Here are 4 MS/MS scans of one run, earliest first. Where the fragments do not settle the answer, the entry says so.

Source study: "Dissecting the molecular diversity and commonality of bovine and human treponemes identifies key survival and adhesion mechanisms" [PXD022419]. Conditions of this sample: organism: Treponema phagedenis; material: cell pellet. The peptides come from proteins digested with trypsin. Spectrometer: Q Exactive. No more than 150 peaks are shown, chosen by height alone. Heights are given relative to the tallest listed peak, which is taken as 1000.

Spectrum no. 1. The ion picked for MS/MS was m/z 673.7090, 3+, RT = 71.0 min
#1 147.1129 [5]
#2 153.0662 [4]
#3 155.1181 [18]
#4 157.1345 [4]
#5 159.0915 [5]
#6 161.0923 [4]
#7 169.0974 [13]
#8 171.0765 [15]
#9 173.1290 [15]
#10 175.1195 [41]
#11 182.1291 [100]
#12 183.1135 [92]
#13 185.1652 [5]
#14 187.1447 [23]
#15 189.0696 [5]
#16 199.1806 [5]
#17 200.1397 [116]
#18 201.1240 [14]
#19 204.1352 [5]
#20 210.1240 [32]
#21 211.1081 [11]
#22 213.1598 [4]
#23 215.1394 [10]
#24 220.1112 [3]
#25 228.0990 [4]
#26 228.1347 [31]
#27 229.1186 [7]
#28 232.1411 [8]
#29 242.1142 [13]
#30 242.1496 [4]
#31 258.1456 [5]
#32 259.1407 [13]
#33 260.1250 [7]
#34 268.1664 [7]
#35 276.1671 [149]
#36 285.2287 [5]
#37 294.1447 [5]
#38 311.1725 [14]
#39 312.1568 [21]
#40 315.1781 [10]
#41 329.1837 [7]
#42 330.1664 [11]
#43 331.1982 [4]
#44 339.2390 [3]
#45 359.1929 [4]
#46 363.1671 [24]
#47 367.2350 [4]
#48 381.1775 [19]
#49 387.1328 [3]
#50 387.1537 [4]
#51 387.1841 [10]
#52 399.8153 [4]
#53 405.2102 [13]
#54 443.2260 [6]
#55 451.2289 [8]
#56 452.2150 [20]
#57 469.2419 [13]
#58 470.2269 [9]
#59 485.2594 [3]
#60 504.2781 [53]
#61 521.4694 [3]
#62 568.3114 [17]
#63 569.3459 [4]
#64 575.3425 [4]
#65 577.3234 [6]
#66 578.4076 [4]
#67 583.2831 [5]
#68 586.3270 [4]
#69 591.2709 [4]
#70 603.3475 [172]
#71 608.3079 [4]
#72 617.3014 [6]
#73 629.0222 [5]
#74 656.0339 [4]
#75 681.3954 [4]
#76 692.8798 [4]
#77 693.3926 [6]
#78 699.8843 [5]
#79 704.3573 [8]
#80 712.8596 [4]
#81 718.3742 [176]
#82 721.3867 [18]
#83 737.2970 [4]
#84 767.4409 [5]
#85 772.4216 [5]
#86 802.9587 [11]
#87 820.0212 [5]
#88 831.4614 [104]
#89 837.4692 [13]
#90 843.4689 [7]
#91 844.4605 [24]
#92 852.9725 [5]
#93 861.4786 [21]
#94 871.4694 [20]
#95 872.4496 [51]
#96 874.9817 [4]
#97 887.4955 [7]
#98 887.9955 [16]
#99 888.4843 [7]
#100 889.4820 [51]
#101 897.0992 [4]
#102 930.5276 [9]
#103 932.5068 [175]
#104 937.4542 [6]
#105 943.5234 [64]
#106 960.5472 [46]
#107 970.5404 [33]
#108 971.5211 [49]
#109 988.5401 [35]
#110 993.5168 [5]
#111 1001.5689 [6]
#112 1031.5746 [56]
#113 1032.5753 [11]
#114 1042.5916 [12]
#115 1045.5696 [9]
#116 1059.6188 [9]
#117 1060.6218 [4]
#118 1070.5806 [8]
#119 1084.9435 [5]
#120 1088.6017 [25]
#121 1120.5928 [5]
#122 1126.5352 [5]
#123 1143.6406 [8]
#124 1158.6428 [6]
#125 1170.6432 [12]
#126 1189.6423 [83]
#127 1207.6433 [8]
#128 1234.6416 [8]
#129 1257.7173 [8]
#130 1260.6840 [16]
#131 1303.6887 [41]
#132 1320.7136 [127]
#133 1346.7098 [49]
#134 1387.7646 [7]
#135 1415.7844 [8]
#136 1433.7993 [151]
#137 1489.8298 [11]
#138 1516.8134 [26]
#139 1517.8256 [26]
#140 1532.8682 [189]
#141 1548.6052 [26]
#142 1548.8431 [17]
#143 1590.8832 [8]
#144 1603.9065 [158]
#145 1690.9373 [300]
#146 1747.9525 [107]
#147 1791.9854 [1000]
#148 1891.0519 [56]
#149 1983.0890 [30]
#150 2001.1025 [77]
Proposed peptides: no reliable match

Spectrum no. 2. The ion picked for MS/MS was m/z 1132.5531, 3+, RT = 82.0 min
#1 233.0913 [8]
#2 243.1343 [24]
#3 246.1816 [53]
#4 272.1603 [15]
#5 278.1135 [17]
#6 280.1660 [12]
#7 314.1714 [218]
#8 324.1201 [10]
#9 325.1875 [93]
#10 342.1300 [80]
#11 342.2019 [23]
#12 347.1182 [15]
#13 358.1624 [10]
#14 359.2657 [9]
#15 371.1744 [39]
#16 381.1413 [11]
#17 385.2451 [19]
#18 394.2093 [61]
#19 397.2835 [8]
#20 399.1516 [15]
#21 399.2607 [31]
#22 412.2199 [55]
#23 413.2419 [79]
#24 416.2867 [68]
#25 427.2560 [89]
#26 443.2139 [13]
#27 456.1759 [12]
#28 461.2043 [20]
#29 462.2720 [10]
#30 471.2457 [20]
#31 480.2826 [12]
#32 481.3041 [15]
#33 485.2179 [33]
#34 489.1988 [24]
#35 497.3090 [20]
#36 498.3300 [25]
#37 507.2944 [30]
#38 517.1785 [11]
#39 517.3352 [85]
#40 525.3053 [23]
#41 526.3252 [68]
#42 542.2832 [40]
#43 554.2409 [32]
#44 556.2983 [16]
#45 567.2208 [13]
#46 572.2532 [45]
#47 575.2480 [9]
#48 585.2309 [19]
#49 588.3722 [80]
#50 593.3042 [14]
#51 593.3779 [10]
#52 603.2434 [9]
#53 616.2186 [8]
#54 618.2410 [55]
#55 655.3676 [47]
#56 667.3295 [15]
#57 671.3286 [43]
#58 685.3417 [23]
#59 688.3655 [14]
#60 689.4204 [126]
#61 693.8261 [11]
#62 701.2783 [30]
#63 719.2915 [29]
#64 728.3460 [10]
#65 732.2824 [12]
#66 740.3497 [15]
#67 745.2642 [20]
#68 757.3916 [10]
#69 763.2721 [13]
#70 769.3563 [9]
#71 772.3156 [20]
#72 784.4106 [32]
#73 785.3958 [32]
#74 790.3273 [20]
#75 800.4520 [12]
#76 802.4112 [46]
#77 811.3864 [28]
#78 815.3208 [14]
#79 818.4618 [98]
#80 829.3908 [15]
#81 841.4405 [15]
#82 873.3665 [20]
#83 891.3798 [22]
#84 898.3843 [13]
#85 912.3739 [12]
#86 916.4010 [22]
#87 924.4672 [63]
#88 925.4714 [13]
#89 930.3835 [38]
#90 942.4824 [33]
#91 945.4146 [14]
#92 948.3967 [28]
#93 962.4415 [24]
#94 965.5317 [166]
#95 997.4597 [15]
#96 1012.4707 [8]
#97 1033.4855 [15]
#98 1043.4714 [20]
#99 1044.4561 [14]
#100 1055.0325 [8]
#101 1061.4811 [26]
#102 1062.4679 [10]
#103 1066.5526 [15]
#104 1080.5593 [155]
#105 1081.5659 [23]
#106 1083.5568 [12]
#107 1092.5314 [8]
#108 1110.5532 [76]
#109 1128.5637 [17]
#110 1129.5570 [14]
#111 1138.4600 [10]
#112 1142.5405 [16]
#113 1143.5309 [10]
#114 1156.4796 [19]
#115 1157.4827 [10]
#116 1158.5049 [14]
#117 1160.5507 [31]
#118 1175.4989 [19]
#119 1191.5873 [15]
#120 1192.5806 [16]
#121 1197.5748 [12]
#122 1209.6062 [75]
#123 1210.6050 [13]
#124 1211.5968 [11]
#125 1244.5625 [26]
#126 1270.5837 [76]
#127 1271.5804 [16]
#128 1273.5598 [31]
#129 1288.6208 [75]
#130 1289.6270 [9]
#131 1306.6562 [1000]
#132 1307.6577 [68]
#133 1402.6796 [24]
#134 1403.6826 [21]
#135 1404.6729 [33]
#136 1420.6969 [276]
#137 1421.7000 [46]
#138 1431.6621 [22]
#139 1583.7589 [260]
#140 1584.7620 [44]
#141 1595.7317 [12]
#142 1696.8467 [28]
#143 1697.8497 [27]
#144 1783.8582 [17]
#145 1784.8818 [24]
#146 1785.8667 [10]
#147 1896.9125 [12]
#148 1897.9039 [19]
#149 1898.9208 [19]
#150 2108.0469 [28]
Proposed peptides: no confident match

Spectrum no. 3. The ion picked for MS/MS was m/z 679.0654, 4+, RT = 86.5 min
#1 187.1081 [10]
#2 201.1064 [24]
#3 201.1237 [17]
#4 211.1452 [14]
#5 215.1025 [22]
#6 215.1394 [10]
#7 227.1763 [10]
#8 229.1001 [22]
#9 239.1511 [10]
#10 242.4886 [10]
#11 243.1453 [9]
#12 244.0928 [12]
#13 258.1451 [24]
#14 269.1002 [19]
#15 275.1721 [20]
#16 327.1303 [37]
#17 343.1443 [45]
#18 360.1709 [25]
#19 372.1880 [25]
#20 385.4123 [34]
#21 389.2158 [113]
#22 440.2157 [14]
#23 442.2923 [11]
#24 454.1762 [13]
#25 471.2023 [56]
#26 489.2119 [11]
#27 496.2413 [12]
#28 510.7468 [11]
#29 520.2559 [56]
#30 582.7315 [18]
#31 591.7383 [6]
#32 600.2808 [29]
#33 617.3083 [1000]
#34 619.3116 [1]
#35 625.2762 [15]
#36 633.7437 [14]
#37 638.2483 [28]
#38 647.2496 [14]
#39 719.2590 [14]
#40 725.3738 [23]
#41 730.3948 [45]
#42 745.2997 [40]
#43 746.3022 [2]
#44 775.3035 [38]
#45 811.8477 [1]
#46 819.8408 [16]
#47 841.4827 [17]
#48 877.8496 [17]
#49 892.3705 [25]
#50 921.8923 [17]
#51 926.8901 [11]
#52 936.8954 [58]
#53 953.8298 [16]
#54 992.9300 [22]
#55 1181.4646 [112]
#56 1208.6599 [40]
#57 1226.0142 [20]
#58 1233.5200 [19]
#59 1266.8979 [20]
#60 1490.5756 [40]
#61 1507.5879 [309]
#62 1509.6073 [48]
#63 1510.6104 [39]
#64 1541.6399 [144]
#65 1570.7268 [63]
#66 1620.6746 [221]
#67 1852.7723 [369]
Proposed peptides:
1) VDEPTEPLFDPNDLYSLLPMNQK + a calcium ion in place of two protons (+37.947 Da) (site open): 40%
2) none of these: 60%
Interpreted peaks: a2 at 187.1081, internal-PM-CO at 201.1064, internal-SL at 201.1237, internal-PL at 211.1452, b2 at 215.1025, internal-LL at 227.1763, internal-PM at 229.1001, y2-NH3 at 258.1451, y2 at 275.1721, internal-DPN at 327.1303, internal-PMN at 343.1443, y3-NH3 at 372.1880, y3 at 389.2158, internal-PMNQ at 471.2023, y4 at 520.2559, y5-NH3 at 600.2808, y5 at 617.3083, y6 at 730.3948, b13-NH3 at 1490.5756, b13 at 1507.5879, y13 at 1570.7268, b14 at 1620.6746, b16-H2O at 1852.7723

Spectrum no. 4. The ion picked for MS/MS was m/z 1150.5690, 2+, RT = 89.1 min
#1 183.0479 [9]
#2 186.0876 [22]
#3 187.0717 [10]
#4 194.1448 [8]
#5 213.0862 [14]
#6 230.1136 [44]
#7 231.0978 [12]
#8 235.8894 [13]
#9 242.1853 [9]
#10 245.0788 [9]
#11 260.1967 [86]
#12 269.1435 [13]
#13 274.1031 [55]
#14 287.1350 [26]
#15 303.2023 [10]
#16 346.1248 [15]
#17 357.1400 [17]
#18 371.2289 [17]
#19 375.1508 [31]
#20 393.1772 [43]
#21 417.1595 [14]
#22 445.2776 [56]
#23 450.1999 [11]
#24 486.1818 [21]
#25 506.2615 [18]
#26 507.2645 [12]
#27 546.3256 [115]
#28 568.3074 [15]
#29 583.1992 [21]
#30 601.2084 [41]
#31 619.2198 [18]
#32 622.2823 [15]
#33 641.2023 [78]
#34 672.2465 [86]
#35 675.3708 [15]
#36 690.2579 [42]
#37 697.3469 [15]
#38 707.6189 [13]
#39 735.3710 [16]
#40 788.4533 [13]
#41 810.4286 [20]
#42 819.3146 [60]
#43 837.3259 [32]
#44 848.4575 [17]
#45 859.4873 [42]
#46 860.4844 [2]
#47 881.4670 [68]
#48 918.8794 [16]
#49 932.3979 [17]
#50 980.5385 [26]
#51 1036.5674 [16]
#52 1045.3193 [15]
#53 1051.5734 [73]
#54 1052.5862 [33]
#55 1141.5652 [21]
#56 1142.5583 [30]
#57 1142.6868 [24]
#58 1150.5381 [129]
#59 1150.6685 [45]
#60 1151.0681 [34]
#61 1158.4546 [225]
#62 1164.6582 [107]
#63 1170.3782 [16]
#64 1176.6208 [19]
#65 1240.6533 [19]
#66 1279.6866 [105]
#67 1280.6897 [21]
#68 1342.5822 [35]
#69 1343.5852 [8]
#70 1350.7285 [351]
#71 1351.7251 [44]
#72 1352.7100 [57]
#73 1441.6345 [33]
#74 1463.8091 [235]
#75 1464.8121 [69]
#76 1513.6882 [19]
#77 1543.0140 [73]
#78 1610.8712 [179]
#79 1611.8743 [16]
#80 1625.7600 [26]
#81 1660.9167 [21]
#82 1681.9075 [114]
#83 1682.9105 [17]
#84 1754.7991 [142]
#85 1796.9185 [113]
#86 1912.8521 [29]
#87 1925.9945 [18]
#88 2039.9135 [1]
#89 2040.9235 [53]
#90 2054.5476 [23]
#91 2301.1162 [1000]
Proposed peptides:
1) SGETEDAFIADLAVALETGQIK plus a sodium ion in place of a proton (+21.982 Da), site not determined: 90%
Interpreted peaks: internal-GQ at 186.0876, internal-GE at 187.0717, internal-ET-H2O at 213.0862, internal-ET at 231.0978, y2-H2O at 242.1853, internal-ED at 245.0788, y2 at 260.1967, b3 at 274.1031, internal-TGQ at 287.1350, internal-TED at 346.1248, b4-H2O at 357.1400, y3-NH3 at 371.2289, b4 at 375.1508, internal-AD[Cation:Na]LA at 393.1772, internal-GETE at 417.1595, y4 at 445.2776, b5-H2O at 486.1818, y5 at 546.3256, b6-H2O at 601.2084, b6 at 619.2198, b7-H2O at 672.2465, y6 at 675.3708, b7 at 690.2579, y7 at 788.4533, b8-H2O at 819.3146, b8 at 837.3259, y8 at 859.4873, y8 isotope at 860.4844, b9-H2O at 932.3979, precursor-H2O²⁺ at 1141.5652, y11 at 1142.6868, b11 at 1158.4546, y12 at 1279.6866, y12 isotope at 1280.6897, b13 at 1342.5822, b13 isotope at 1343.5852, y13 at 1350.7285, y13 isotope at 1351.7251, b14 at 1441.6345, y14 at 1463.8091, y14 isotope at 1464.8121, y15 at 1610.8712, y15 isotope at 1611.8743, b16 at 1625.7600, y16 at 1681.9075, y16 isotope at 1682.9105, b17 at 1754.7991, y17 at 1796.9185, b19 at 1912.8521, y18 at 1925.9945, b20 at 2040.9235